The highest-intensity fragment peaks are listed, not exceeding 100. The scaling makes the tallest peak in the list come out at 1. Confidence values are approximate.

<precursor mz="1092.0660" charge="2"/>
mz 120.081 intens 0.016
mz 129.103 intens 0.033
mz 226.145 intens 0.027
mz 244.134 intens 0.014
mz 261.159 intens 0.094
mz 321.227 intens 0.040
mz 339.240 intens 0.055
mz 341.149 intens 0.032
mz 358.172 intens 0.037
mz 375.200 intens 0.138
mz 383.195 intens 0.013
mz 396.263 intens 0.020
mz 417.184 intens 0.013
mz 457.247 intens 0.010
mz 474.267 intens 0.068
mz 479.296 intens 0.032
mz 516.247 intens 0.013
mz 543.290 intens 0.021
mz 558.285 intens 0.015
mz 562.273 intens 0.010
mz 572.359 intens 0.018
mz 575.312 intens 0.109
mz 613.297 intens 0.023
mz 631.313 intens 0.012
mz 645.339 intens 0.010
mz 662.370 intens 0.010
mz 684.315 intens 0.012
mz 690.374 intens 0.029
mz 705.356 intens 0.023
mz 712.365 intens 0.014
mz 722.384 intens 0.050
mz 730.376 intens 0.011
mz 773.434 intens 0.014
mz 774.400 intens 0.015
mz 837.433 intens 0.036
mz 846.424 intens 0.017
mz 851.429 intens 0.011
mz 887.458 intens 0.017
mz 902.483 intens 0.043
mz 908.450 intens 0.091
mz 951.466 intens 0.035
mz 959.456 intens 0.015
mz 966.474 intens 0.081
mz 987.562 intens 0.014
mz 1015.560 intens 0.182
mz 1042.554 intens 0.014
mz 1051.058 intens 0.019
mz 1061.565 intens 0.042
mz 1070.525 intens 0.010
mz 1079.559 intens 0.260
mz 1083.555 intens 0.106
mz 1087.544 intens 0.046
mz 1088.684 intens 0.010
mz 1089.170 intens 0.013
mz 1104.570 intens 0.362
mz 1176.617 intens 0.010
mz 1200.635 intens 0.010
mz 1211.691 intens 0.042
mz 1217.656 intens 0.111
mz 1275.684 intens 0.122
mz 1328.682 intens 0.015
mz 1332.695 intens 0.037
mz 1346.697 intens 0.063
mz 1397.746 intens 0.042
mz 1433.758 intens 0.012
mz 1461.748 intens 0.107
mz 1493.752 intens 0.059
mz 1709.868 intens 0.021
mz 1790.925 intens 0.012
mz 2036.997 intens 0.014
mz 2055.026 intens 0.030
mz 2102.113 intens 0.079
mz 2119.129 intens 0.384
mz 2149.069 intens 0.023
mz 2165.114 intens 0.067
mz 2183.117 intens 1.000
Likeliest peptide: KPIGM(ox)FFELPVGEFTVNNK
How sure: high
Modifications: oxidation on M5
Calculated monoisotopic mass: 2182.1133 Da
Precursor error: +1.9 ppm
Share of listed intensity explained: 80%
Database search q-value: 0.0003
Protein match: Dimeric phloem specific lectin PP2 (E5676_scaffold302G00020, A0A5D3CK31)
Protein positions: 168-186
Species: Cucumis melo
Measured neutral mass: 2182.117 Da
Residues the ladder does not order: P2-I3
Ions assigned: y2 (261.159), y3 (375.200), y4 (474.267), y5 (575.312), y6 (722.384), y7 (851.429), y8 (908.450), y10 (1104.570), y11 (1217.656), y12 (1346.697), y13 (1493.752), y18 (2055.026), b3 (339.240), b4 (396.263), b5 (543.290), b6 (690.374), b7 (837.433), b8 (966.474), b9 (1079.559), b10 (1176.617), b11 (1275.684), b12 (1332.695), b13 (1461.748), b15 (1709.868), b18 (2036.997), y1-H2O (129.103), y2-NH3 (244.134), y3-NH3 (358.172), y4-NH3 (457.247), y5-NH3 (558.285), y6-NH3 (705.356), y10-NH3 (1087.544), y11-NH3 (1200.635), y12-H2O (1328.682), b3-H2O (321.227), b5-CH4SO (479.296), b7-CH4SO (773.434), b8-CH4SO (902.483), b9-CH4SO (1015.560), b11-CH4SO (1211.691), b13-CH4SO (1397.746), b15-H2O²⁺ (846.424), b16-H2O (1790.925), a6 (662.370), a13 (1433.758), precursor-NH3²⁺ (1083.555), precursor (2183.117), internal PVGE (383.195), internal PIGM(ox)F (562.273), internal PVGEFT (631.313), imm(F) (120.081)

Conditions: Derived from Cucumis melo var. momordica. The proteins had been digested by trypsin. Spectrometer: TripleTOF 5600.